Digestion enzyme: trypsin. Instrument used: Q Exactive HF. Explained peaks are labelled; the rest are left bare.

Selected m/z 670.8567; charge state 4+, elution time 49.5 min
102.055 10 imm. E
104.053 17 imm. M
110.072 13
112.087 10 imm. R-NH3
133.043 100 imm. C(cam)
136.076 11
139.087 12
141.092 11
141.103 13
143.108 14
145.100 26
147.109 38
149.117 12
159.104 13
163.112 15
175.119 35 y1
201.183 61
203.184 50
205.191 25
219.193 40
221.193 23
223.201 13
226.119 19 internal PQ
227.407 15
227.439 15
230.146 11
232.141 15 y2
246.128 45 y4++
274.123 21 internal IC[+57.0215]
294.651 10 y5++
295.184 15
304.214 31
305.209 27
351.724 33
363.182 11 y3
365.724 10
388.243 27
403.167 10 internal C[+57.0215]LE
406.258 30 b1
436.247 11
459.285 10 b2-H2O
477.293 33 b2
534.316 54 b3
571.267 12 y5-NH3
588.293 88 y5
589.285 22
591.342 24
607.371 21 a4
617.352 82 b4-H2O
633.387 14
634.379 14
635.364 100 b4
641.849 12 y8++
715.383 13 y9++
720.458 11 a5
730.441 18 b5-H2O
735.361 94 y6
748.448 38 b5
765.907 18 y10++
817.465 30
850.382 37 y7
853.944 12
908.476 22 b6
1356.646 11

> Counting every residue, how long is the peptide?
18 residues in total.

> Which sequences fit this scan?
[+304.2054]-TAGTIC[+57.0215]LETFK[+304.2054]DFPQMGR, 99%

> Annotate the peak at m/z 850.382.
m/z 850.382 is y7: the last 7 residues (DFPQMGR), charge 1+.